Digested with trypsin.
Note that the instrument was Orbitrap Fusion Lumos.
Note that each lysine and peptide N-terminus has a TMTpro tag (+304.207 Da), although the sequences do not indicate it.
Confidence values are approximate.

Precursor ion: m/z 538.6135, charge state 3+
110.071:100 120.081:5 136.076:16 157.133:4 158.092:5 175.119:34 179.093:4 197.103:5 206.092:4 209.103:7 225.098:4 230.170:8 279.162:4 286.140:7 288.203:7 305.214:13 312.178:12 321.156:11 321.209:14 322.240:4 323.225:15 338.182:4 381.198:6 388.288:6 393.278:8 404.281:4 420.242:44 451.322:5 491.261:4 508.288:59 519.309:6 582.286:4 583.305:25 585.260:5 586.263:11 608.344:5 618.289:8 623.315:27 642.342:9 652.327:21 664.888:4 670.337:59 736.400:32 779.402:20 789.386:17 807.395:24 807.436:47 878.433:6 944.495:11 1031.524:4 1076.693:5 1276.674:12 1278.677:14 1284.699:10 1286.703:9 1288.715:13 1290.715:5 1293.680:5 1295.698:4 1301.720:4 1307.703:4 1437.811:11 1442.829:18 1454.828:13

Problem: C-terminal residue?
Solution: Arginine, written R.

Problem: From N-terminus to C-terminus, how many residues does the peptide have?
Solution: Length: 11 residues.

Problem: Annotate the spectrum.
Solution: {"175.119": "y1", "338.182": "y2", "508.288": "y4", "623.315": "y5", "736.400": "y6", "807.436": "y7", "944.495": "y8", "1031.524": "y9", "420.242": "b1", "583.305": "b2", "670.337": "b3", "807.395": "b4", "878.433": "b5", "582.286": "b8(2+)", "158.092": "y1-NH3", "321.156": "y2-NH3", "491.261": "y4-NH3", "652.327": "b3-H2O", "789.386": "b4-H2O", "642.342": "a3", "779.402": "a4", "197.103": "int. SH-CO", "209.103": "int. HA", "225.098": "int. SH", "286.140": "int. LDG", "110.071": "Imm-H", "136.076": "Imm-Y", "305.214": "cleaved tag"}

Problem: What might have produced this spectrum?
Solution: N[+0.9840]YSHALDGLYR
Certainty: 99%